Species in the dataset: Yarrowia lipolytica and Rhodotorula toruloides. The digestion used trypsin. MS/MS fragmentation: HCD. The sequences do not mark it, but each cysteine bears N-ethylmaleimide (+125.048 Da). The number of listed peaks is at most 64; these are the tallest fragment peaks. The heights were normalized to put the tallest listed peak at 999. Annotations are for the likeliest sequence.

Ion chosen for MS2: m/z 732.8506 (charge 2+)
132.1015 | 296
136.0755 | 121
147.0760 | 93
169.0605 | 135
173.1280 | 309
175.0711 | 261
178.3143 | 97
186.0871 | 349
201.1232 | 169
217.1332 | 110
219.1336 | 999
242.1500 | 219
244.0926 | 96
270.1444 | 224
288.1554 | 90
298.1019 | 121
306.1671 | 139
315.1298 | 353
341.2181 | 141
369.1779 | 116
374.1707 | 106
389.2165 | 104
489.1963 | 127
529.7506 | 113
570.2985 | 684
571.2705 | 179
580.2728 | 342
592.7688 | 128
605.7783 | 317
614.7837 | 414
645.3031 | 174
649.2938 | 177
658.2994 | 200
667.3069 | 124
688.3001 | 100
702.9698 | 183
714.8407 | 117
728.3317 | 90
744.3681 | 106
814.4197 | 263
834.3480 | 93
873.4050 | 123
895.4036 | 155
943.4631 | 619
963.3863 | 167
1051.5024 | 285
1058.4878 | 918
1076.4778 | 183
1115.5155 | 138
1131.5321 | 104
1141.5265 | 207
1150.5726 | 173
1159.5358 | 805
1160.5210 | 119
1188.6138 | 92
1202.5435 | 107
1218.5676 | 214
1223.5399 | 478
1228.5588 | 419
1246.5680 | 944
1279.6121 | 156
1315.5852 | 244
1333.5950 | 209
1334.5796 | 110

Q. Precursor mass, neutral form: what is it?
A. M = (m/z − 1.00728) × 2 = 1463.687 Da.

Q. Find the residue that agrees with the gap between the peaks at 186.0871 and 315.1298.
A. The spacing comes out at 129.0427. That corresponds to glutamate (E), residue mass 129.0426.

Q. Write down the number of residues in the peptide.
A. Peptide length = 13 residues.

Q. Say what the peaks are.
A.
  132.1015 y_1
  147.0760 int SS-CO
  169.0605 b_2-NH3
  175.0711 int SS
  186.0871 b_2
  201.1232 y_2-H2O
  219.1336 y_2
  244.0926 int NE
  288.1554 y_3-H2O
  298.1019 b_3-NH3
  306.1671 y_3
  315.1298 b_3
  374.1707 int PFE
  489.1963 int PFED
  529.7506 b_9^2+
  570.2985 b_5
  571.2705 b_10-H2O^2+
  580.2728 b_10^2+
  614.7837 b_11-H2O^2+
  658.2994 b_12-H2O^2+
  667.3069 b_12^2+
  814.4197 b_7
  895.4036 y_8
  943.4631 b_8
  1051.5024 y_9
  1058.4878 b_9
  1141.5265 b_10-H2O
  1150.5726 y_10
  1159.5358 b_10
  1218.5676 a_11
  1228.5588 b_11-H2O
  1246.5680 b_11
  1279.6121 y_11
  1315.5852 b_12-H2O
  1333.5950 b_12

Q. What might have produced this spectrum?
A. ANEVRPFEDTSSL
ID confidence: 99%
Lower-ranked matches: none